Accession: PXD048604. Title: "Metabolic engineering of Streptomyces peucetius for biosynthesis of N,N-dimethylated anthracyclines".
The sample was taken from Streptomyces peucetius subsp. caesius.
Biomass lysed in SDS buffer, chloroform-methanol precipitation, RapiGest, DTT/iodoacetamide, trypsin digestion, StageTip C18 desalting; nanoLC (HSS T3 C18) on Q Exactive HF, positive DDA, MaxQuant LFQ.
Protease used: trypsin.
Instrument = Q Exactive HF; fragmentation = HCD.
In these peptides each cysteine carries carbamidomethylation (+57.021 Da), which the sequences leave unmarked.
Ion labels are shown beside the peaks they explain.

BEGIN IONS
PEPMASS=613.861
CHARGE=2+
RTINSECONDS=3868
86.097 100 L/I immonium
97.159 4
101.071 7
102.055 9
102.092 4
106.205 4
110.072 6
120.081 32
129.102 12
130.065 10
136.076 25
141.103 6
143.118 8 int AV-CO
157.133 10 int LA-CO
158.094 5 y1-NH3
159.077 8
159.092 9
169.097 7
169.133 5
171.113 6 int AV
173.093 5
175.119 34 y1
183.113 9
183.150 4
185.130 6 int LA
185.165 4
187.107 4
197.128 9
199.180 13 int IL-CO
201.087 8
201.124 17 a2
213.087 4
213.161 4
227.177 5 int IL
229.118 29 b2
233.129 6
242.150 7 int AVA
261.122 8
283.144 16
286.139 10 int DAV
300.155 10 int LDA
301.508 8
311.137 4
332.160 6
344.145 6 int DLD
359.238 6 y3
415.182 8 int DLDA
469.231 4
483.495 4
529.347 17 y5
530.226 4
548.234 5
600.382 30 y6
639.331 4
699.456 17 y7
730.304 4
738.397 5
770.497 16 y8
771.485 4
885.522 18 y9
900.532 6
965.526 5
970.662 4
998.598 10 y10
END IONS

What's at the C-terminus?
Arginine, symbol R.

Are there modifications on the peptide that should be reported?
Modifications to report: none.

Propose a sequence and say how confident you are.
LDLDAVAGILAR (0.99)